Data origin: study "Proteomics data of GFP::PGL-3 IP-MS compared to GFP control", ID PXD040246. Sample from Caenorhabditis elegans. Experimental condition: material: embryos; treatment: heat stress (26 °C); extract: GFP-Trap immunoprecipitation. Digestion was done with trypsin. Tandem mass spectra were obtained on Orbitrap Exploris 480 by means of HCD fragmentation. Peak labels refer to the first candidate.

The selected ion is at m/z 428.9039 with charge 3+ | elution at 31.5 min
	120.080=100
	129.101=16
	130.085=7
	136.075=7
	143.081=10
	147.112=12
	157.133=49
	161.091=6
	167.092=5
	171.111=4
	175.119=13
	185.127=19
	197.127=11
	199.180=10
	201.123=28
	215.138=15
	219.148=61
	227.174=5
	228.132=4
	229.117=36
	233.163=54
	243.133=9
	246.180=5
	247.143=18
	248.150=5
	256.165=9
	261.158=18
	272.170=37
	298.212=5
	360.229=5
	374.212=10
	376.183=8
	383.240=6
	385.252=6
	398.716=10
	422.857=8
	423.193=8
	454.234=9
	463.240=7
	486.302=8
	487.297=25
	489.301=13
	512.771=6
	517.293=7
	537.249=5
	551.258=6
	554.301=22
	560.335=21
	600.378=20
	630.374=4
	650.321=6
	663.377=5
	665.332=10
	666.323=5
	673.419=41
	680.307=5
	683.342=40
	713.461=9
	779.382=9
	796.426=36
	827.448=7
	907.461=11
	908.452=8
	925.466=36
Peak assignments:
ion	m/z
y1	147.112
y2	246.180
y3	383.240
y5	554.301
y6	683.342
y7	796.426
y7(2+)	398.716
y8	925.466
y8(2+)	463.240
y9(2+)	512.771
b2	261.158
b3	360.229
y1-H2O	129.101
y1-NH3	130.085
y6-H2O	665.332
y6-NH3	666.323
y8-H2O	907.461
y8-NH3	908.452
y8-H2O(2+)	454.234
a2	233.163
internal FVE	376.183
immonium F	120.080
Top hit: IFVEIEGNHVK (secure, 99%)
Theoretical neutral mass: 1283.6874 Da
Explained intensity: 42%
Backbone bonds with an ion: 8 of 10
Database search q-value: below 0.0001
Source protein: Dynein heavy chain 1, axonemal (CELE_Y77E11A.7, U4PEX3)
Organism: Caenorhabditis elegans
Neutral mass: 1283.690 Da